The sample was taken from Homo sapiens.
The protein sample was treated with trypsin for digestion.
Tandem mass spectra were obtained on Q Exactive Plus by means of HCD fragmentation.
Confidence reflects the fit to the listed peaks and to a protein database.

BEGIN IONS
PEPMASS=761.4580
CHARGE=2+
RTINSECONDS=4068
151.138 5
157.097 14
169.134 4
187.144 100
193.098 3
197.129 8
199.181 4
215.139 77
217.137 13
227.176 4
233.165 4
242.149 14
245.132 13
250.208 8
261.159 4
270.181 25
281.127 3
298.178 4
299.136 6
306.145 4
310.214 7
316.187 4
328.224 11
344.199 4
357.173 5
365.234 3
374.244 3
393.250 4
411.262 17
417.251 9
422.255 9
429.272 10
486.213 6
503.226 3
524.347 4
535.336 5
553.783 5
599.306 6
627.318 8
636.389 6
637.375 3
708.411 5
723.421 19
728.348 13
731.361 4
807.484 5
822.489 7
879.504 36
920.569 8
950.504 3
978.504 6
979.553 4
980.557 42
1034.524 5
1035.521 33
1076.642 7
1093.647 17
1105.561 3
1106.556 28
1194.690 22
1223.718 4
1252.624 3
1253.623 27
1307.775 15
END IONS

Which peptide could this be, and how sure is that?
{"TILTLTGVSTLGDVK(+4)": "99%"}

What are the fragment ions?
m/z 151.138: y1 +K(+4)
m/z 250.208: y2 +V
m/z 365.234: y3 +D
m/z 422.255: y4 +G
m/z 535.336: y5 +L
m/z 636.389: y6 +T
m/z 723.421: y7 +S
m/z 822.489: y8 +V
m/z 879.504: y9 +G
m/z 980.557: y10 +T
m/z 1093.647: y11 +L
m/z 1194.690: y12 +T
m/z 1307.775: y13 +L
m/z 215.139: b2 +TI
m/z 328.224: b3 +L
m/z 429.272: b4 +T
m/z 197.129: b2-H2O
m/z 310.214: b3-H2O
m/z 411.262: b4-H2O
m/z 524.347: b5-H2O
m/z 187.144: a2
m/z 157.097: internal-GV
m/z 199.181: internal-IL-CO
m/z 227.176: internal-IL
m/z 298.178: internal-TLT-H2O
m/z 316.187: internal-TLT

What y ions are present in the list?
y1, y2, y3, y4, y5, y6, y7, y8, y9, y10, y11, y12 and y13.

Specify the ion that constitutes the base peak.
Peak at m/z 187.144, assigned a2: the first 2 residues (TI), charge 1+, minus CO.